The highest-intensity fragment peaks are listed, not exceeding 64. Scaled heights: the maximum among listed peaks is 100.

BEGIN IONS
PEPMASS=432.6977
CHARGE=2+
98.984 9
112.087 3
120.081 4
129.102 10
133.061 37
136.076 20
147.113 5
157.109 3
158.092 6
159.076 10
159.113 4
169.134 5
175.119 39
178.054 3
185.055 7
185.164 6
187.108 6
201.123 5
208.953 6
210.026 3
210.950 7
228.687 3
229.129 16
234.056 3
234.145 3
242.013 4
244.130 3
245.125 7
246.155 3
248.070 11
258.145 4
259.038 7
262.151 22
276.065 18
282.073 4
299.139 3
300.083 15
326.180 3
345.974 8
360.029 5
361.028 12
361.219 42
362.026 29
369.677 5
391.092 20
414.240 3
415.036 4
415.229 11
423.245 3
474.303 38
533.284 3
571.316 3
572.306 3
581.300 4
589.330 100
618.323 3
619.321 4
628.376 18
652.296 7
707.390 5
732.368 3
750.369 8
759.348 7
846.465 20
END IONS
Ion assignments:
175.119  y1
262.151  y2
361.219  y3
474.303  y4
589.330  y5
276.065  b2
391.092  b3
157.109  y1-18
158.092  y1-17
245.125  y2-17
571.316  y5-18
572.306  y5-17
248.070  a2
159.113  internal-VS-28
187.108  internal-VS
112.087  R-17 immonium
Candidate peptides:
1. DC[+57.0215]DIVSR	almost certain
Mods: carbamidomethylation on C2; Calculated monoisotopic mass: 863.3807 Da; Share of listed intensity explained: 47%; Backbone bonds with an ion: 5 of 6; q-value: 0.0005; Measured neutral mass: 863.381 Da

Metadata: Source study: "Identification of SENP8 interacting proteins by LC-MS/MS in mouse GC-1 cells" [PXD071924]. The biological material was derived from Mus musculus. Conditions of this sample: strain: GC-1 spermatogonial cell line; material: cell lysate; extract: anti-Flag immunoprecipitation, in-gel digest. Cleaved with trypsin. Instrument | Orbitrap Fusion Lumos. Fragments with a clear isotope pattern were recalculated as singly charged ions.